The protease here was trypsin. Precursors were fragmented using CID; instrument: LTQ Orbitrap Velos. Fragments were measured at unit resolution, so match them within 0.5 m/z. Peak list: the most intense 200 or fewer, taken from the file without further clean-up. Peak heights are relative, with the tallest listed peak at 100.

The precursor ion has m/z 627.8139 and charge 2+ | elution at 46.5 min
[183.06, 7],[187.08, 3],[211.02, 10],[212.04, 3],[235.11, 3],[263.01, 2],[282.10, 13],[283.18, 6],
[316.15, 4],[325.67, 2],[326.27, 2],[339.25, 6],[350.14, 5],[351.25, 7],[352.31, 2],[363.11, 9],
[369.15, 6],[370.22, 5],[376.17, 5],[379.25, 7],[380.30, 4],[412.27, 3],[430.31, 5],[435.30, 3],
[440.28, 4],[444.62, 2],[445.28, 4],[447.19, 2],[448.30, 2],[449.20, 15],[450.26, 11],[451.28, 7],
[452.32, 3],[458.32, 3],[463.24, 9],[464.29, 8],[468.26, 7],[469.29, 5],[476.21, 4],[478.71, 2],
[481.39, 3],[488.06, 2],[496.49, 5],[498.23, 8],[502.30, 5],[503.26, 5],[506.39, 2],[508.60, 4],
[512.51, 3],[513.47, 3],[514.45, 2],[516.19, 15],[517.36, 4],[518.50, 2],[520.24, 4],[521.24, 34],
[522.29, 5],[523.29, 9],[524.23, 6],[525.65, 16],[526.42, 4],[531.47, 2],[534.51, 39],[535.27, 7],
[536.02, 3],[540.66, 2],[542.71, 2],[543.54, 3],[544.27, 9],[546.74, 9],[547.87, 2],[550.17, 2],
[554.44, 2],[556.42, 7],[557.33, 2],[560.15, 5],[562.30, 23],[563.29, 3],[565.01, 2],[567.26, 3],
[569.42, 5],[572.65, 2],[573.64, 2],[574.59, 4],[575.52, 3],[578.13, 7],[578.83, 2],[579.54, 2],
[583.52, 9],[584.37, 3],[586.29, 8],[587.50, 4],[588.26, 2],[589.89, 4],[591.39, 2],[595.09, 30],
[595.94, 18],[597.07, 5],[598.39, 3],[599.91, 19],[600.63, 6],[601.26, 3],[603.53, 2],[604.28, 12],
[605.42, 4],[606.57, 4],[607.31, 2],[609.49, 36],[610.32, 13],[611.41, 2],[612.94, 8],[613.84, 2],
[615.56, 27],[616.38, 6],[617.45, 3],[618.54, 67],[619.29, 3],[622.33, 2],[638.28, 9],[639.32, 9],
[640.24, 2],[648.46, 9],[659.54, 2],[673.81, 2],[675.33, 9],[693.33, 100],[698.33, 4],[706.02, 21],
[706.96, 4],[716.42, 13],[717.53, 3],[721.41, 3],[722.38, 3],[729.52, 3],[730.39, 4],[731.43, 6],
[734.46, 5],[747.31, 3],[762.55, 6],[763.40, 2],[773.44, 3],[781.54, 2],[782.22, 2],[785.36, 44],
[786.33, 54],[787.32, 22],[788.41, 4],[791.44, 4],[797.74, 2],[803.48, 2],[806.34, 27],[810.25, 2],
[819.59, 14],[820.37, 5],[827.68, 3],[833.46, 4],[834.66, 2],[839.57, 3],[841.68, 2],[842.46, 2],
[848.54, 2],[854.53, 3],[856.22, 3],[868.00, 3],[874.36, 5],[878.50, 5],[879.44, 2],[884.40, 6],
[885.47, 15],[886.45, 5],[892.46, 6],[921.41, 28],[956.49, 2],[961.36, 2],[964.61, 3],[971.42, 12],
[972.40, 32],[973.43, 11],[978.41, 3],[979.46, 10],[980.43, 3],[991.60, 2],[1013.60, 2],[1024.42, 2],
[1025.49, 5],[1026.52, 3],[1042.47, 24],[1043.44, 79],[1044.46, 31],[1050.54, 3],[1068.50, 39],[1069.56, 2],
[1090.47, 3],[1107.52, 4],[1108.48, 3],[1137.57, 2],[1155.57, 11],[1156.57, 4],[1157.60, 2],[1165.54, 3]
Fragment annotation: 187.08 b2 | 316.15 b3-H2O | 363.11 y3 | 449.20 b4 | 503.26 y5-H2O | 521.24 y5 | 522.29 y5 M+1 | 544.27 b5-H2O | 562.30 b5 | 563.29 b5 M+1 | 604.28 y6-H2O | 605.42 y6-H2O M+1 | 618.54 precursor-H2O 2+ | 622.33 y6 | 675.33 y7-H2O | 693.33 y7 | 716.42 b7-H2O | 717.53 b7-H2O M+1 | 734.46 b7 | 791.44 b8 | 806.34 y8 | 892.46 b9 | 921.41 y9 | 979.46 b10 | 980.43 b10 M+1 | 1050.54 y10-H2O | 1068.50 y10 | 1069.56 y10 M+1 | 1090.47 b11-H2O | 1137.57 y11-H2O | 1155.57 y11 | 1156.57 y11 M+1
Peptide matches:
* VSFDIATGTSEK (99%)
Chemical formula: C54H87N13O21
Monoisotopic mass: 1253.6139 Da
Precursor mass error: -0.6 ppm
Explained intensity: 29%
Bonds covered: 10 of 11
Observed mass: 1253.613 Da
Stretches of unproven order: E11-K12